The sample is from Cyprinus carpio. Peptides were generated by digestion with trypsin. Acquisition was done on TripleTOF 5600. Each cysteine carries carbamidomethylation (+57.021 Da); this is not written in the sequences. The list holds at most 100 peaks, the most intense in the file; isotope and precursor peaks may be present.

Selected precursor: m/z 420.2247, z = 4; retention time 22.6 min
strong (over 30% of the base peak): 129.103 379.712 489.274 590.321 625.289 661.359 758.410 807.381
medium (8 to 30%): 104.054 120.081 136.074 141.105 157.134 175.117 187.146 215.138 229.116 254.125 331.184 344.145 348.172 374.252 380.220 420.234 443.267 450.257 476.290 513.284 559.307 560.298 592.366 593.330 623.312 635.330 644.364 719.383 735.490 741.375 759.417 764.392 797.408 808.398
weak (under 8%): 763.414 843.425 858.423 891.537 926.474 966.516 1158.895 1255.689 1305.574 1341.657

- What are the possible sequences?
  YKATLDDIPATDAKR (0.98)

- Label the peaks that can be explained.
  y1 175.117; y3 374.252; y4 489.274; y5 590.321; y6 661.359; y6 2+ 331.184; y7 758.410; y7 2+ 379.712; b7 807.381; y7-NH3 741.375; b5-NH3 560.298; internal-TL 215.138; internal-LD 229.116; internal-LDD 344.145; imm(Y) 136.074; y7 iso1 759.417